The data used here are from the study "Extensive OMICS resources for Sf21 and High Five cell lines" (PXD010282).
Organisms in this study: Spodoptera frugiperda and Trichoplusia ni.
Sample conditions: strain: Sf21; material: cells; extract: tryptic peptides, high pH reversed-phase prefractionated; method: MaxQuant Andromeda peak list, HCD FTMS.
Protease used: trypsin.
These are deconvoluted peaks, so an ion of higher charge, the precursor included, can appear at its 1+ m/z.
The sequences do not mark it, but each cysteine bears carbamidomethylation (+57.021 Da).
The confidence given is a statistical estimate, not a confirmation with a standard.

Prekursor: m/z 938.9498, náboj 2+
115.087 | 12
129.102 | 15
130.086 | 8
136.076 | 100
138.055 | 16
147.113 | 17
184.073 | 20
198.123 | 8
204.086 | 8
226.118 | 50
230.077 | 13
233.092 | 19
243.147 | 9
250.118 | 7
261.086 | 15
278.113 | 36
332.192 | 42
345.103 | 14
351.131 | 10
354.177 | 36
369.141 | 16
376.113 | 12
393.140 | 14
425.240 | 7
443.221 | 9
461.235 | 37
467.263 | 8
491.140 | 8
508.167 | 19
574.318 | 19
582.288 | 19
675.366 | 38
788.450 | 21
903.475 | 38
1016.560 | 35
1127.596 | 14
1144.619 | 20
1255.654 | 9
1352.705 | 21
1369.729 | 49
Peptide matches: {"YNDDPQQLDITIEGQK": "99%"}
Formula: C80H125N21O31; Explained intensity: 86%; Cleavages seen: 12 of 15; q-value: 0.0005; Measured neutral mass: 1875.885 Da; Order not fixed by the main ion series: Y1-N2, P5-Q6, G14-Q15
Ions assigned: 129.10: y1-H2O, 130.09: y1-NH3, 136.08: Y immonium, 147.11: y1, 198.12: int PQ-CO, 226.12: int PQ, 230.08: int ND, 250.12: a2, 261.09: b2-NH3, 278.11: b2, 332.19: y3, 345.10: int NDD, 354.18: int PQQ, 376.11: b3-NH3, 393.14: b3, 443.22: y4-H2O, 461.24: y4, 467.26: int PQQL, 491.14: b4-NH3, 508.17: b4, 574.32: y5, 582.29: int PQQLD, 675.37: y6, 788.45: y7, 903.48: y8, 1016.56: y9, 1127.60: y10-NH3, 1144.62: y10, 1255.65: y11-NH3, 1352.71: y12-NH3, 1369.73: y12